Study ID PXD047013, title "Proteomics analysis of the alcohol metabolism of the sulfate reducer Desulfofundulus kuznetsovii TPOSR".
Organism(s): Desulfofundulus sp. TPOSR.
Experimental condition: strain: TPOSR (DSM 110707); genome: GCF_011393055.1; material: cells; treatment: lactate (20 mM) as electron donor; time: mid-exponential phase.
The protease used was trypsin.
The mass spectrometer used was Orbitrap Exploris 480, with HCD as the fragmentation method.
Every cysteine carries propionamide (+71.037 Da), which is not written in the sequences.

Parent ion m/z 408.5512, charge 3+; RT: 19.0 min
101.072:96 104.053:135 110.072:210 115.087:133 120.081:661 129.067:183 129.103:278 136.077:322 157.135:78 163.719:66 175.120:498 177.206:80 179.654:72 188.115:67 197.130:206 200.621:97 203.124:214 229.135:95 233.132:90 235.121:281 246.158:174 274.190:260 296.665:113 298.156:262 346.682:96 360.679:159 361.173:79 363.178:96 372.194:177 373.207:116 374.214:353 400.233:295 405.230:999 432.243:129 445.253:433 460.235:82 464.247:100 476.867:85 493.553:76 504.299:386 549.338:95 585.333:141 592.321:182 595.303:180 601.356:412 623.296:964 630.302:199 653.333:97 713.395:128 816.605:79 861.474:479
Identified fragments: 101.072: a2+, 104.053: immonium M, 110.072: immonium H, 129.067: b2+, 136.077: immonium Y, 175.120: y1+, 197.130: internal PV, 235.121: internal PH, 274.190: y2+, 360.679: b7++, 363.178: b4+, 405.230: y3+, 460.235: b5+, 504.299: y4+, 595.303: a6+, 601.356: y5+, 623.296: b6+, 861.474: y7+
Proposed peptide: AGPHPYPVMVR
Est. probability: 99%
PTMs: none | Chemical formula: C56H86N16O13S | Monoisotopic mass: 1222.6281 Da | Mass error: +3.0 ppm | Precursor neutral mass: 1222.632 Da | Termini: one end was not made by the enzyme | Order not shown by the fragments: A1-G2, P3-H4